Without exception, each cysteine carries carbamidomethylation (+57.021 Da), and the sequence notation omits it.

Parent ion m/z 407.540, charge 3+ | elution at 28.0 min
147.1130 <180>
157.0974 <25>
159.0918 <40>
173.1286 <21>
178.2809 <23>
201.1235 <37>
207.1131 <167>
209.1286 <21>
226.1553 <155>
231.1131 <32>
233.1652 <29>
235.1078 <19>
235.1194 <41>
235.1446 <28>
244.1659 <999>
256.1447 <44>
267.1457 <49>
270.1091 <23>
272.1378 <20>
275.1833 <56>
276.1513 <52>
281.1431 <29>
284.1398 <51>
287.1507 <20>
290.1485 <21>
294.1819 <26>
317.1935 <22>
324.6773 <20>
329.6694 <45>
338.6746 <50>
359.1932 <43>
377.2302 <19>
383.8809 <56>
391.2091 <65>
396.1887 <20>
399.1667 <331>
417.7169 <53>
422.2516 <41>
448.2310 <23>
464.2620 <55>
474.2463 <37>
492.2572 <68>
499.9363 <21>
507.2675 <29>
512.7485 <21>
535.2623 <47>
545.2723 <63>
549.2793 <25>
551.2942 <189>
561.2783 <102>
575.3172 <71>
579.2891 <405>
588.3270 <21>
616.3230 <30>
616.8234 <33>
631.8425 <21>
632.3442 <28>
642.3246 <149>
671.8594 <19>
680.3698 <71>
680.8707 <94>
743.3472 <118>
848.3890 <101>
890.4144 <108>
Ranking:
- SFRTSPWDPK - confident, 99%
Mods: none | Calculated monoisotopic mass: 1219.5986 Da | Share of listed intensity explained: 67% | Bonds covered: 8 of 9 | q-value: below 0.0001 | Observed mass: 1219.598 Da | Residues the ladder does not order: S1-F2
Peak annotations:
y1: 147.1130
immonium W: 159.0918
a2: 207.1131
y2-H2O: 226.1553
b2: 235.1078
y2: 244.1659
PW-CO internal: 256.1447
b5-H2O(2+): 281.1431
PW internal: 284.1398
b5(2+): 290.1485
b6-H2O(2+): 329.6694
b6(2+): 338.6746
y3: 359.1932
b3: 391.2091
PWD internal: 399.1667
a4: 464.2620
b4-H2O: 474.2463
b4: 492.2572
y4: 545.2723
a5: 551.2942
b5-H2O: 561.2783
b5: 579.2891
y5: 642.3246

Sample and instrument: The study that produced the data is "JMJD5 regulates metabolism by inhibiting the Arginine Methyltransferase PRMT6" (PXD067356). The study's record names Homo sapiens and Mus musculus. Experimental condition: genotype: JMJD5 wild type. Protease for the digest: trypsin. Acquired on Orbitrap Fusion Lumos with HCD.